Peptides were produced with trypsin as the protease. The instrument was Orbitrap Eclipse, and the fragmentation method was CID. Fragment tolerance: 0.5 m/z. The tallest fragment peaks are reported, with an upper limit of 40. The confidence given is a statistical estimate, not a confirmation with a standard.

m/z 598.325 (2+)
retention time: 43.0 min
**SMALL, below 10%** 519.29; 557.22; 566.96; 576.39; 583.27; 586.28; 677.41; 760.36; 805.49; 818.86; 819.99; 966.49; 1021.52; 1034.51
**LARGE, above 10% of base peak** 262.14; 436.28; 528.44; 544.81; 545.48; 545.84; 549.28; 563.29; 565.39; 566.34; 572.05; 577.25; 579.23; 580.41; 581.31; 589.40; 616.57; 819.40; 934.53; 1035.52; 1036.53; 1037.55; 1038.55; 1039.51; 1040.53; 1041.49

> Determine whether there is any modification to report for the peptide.
Yes. What should be reported: a TMTpro tag on the N-terminus.

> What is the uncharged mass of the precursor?
From (m/z − 1.00728) × 2 we get 1194.635 Da.

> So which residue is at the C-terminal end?
Arginine, R.

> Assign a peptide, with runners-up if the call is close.
[+304.2071]-MIQQESR
Certainty: very strong, 99%

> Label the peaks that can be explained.
262.14  y2
436.28  b1
519.29  y4
549.28  b2
589.40  parent-H2O²⁺
677.41  b3
760.36  y6
805.49  b4
934.53  b5
1021.52  b6

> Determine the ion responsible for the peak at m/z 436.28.
m/z 436.28, ion b1, the first residue (M), charge 1+.

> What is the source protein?
Large ribosomal subunit protein uL14 (rplN, A0ABY3WDW2), residues 1 to 7.

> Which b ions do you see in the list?
b1, b2, b3, b4, b5 and b6.

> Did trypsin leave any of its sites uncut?
No missed sites.